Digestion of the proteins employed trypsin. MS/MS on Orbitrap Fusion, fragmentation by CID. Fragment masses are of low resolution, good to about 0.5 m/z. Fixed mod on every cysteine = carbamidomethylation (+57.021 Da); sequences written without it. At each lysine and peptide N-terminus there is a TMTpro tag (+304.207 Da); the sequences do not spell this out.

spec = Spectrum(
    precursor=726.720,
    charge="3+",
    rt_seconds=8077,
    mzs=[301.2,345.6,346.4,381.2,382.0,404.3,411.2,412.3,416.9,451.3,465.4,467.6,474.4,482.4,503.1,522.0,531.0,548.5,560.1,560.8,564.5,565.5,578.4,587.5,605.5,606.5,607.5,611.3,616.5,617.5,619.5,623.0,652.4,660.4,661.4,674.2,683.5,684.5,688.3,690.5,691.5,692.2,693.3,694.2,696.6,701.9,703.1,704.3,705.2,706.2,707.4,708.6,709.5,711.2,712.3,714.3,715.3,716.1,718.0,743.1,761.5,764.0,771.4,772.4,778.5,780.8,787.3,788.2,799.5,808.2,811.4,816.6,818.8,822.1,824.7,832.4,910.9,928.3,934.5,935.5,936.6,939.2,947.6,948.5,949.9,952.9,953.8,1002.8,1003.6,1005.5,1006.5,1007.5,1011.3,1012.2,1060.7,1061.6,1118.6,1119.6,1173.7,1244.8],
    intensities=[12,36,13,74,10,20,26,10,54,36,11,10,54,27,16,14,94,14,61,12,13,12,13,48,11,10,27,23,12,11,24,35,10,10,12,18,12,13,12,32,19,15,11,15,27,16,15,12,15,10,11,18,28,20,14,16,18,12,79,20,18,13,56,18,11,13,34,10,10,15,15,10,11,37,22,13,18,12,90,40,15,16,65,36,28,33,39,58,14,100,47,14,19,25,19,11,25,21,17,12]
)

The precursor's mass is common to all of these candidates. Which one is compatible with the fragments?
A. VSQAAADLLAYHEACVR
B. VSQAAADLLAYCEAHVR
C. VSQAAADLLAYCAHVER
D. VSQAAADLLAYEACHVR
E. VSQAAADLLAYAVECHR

The answer is VSQAAADLLAYCEAHVR, option B. Matched b and y ion counts: 23 for A, 25 for B, 22 for C, 23 for D and 22 for E.

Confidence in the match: 99%
Matched peaks: 1005.5 is y8; 531.0 is b8^2+; 934.5 is y7; 947.6 is b7; 560.1 is y9^2+; 1002.8 is b16^2+; 771.4 is y6; 587.5 is b9^2+; 1006.5 is y8 M+1; 935.5 is y7 M+1; 948.5 is b7 M+1; 623.0 is b10^2+; 952.9 is b15^2+; 690.5 is b4; 709.5 is y12^2+; 482.4 is y4; 411.2 is y3; 1118.6 is y9; 619.5 is b3; 611.3 is y5; 1119.6 is y9 M+1; 404.3 is b1; 691.5 is b4 M+1; 1060.7 is b8; 761.5 is b5; 772.4 is y6 M+1; 1173.7 is b9; 832.4 is b6; 616.5 is y10^2+; 1244.8 is b10; 1061.6 is b8 M+1; 412.3 is y3 M+1